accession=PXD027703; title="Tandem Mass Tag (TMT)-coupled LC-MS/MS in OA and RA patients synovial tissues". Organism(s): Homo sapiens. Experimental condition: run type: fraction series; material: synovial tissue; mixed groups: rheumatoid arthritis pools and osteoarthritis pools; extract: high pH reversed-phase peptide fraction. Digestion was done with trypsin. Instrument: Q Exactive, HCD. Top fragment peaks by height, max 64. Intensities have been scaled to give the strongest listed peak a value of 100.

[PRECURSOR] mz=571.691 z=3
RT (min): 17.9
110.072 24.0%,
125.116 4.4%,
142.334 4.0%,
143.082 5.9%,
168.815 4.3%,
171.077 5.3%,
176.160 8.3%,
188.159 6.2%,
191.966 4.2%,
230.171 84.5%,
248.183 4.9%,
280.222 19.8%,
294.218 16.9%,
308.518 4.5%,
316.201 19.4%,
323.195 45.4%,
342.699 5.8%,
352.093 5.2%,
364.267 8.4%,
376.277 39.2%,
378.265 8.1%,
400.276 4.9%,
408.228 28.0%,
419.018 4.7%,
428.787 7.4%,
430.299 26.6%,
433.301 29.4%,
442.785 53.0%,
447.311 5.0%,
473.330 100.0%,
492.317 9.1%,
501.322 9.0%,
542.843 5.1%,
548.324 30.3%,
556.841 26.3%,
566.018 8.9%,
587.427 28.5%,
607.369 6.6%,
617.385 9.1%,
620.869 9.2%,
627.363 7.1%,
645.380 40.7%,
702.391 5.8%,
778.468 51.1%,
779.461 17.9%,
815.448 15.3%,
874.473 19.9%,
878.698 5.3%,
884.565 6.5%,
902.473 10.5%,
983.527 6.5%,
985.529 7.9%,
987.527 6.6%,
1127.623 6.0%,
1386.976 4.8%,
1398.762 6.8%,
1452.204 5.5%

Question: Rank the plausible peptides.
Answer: [TMT6plex]-K[TMT6plex]PAEVEQPK[TMT6plex] (confidence 0.99)

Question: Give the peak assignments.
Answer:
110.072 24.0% [?],
125.116 4.4% [?],
142.334 4.0% [?],
143.082 5.9% [?],
168.815 4.3% [?],
171.077 5.3% [?],
176.160 8.3% [?],
188.159 6.2% [?],
191.966 4.2% [?],
230.171 84.5% [tag ion],
248.183 4.9% [?],
280.222 19.8% [?],
294.218 16.9% [b1^2+],
308.518 4.5% [?],
316.201 19.4% [?],
323.195 45.4% [?],
342.699 5.8% [?],
352.093 5.2% [?],
364.267 8.4% [?],
376.277 39.2% [y1],
378.265 8.1% [b3^2+],
400.276 4.9% [?],
408.228 28.0% [?],
419.018 4.7% [?],
428.787 7.4% [?],
430.299 26.6% [?],
433.301 29.4% [?],
442.785 53.0% [b4^2+],
447.311 5.0% [?],
473.330 100.0% [y2],
492.317 9.1% [b5^2+],
501.322 9.0% [?],
542.843 5.1% [?],
548.324 30.3% [b6-NH3^2+],
556.841 26.3% [b6^2+],
566.018 8.9% [precursor-NH3^3+],
587.427 28.5% [b1],
607.369 6.6% [?],
617.385 9.1% [?],
620.869 9.2% [b7^2+],
627.363 7.1% [?],
645.380 40.7% [?],
702.391 5.8% [?],
778.468 51.1% [?],
779.461 17.9% [?],
815.448 15.3% [?],
874.473 19.9% [?],
878.698 5.3% [?],
884.565 6.5% [b4],
902.473 10.5% [?],
983.527 6.5% [?],
985.529 7.9% [?],
987.527 6.6% [?],
1127.623 6.0% [?],
1386.976 4.8% [?],
1398.762 6.8% [?],
1452.204 5.5% [?]

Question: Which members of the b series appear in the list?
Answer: b1, b3, b4, b5, b6 and b7.

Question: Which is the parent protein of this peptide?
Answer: Triadin (TRDN, Q13061), residues 385 to 393.